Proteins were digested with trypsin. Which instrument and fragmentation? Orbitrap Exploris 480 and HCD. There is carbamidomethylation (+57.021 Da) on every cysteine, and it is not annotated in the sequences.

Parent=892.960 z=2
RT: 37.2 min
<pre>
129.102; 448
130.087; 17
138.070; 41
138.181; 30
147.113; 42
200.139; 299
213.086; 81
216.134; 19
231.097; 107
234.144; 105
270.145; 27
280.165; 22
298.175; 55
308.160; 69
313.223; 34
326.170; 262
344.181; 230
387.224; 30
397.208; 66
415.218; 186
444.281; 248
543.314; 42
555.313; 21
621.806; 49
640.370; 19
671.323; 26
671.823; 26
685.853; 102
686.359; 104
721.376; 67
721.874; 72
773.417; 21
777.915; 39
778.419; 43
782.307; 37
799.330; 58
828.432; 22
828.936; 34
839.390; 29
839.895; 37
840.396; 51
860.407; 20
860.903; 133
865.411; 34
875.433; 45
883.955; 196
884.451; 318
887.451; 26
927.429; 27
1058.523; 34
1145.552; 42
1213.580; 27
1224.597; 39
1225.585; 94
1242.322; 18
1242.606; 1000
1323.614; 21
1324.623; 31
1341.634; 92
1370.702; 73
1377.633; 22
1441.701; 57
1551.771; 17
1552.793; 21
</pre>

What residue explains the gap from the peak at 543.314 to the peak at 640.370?
The separation is 97.056, consistent with proline (P) at residue mass 97.053.

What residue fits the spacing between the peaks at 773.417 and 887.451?
For a gap of 114.034, the match is asparagine (N), with residue mass 114.043.

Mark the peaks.
ion	m/z
y_1 +K	147.113
y_2 +S	234.144
y_4 +PL	444.281
y_7 +SNQ	773.417
y_8 +N	887.451
y_10 +GN	1058.523
y_11 +S	1145.552
y_12 +P	1242.606
y_12^2+	621.806
y_13 +K	1370.702
y_13^2+	685.853
y_14^2+ +A	721.376
y_15^2+ +I	777.915
y_16^2+ +T	828.432
b_2 +ET	231.097
b_3 +I	344.181
b_4 +A	415.218
b_5 +K	543.314
b_6 +P	640.370
b_12	1213.580
b_13 +Q	1341.634
b_13^2+	671.323
b_15 +PL	1551.771
y_1-H2O	129.102
y_1-NH3	130.087
y_2-H2O	216.134
y_5-NH3	555.313
y_12-H2O	1224.597
y_12-NH3	1225.585
b_2-H2O	213.086
b_3-H2O	326.170
b_4-H2O	397.208
b_13-NH3	1324.623
a_4	387.224
parent-H2O^2+	883.955
parent-NH3^2+	884.451
AK internal	200.139
PLS-H2O internal	280.165
PLS internal	298.175
IAK internal	313.223
b_13^2+ 13C	671.823
y_13^2+ 13C	686.359
y_14^2+ 13C	721.874
y_15^2+ 13C	778.419
y_16^2+ 13C	828.936

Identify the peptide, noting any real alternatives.
ETIAKPSGNNSNQPLSK 0.99

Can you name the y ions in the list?
y1, y2, y4, y7, y8, y10, y11, y12, y13, y14, y15 and y16.

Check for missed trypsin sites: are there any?
The peptide contains none.

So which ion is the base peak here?
m/z 1242.606 is labelled y_12, which refers to the last 12 residues (PSGNNSNQPLSK), charge 1+.